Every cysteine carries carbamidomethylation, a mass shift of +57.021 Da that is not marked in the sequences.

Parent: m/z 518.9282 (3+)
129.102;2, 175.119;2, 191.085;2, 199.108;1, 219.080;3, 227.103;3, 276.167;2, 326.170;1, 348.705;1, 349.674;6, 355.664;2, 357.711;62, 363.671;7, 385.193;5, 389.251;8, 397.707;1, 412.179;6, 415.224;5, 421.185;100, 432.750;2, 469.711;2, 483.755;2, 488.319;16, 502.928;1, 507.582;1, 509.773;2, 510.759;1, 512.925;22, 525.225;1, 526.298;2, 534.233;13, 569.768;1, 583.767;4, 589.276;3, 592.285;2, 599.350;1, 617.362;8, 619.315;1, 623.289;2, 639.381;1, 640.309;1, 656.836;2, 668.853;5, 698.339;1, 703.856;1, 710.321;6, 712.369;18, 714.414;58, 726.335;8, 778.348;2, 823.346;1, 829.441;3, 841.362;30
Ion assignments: y1 +R at 175.119, y2 +T at 276.167, y3 +L at 389.251, y4 +V at 488.319, y5 +E at 617.362, y6 +P at 714.414, y6^2 at 357.711, y7 +D at 829.441, y7^2 at 415.224, y8^2 +H at 483.755, y10^2 +RD at 619.315, y11^2 +V at 668.853, y12^2 +S at 712.369, b2 +MS at 219.080, b5 +VRD at 589.276, b6 +H at 726.335, b6^2 at 363.671, b7 +D at 841.362, b7^2 at 421.185, b8^2 +P at 469.711, b9^2 +E at 534.233, b10^2 +V at 583.767, b11^2 +L at 640.309, y5-18 at 599.350, y6-18^2 at 348.705, y12-17^2 at 703.856, b7-18 at 823.346, b7-18^2 at 412.179, b9-18^2 at 525.225, a2 at 191.085, a6 at 698.339, prec-18^3 at 512.925, internal PE-28 at 199.108, internal PE at 227.103, internal PEV at 326.170
ID: MSVRDHDPEVLTR, probability 0.99
Modifications: none
Chemical formula: C64H107N21O22S
Share of listed intensity explained: 91%
Backbone bonds with an ion: 11 of 12
Neutral mass: 1553.763 Da
Order not shown by the fragments: R4-D5

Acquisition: Sample conditions: run type: standard. Fragmentation | HCD. These are synthetic peptides, not a digest.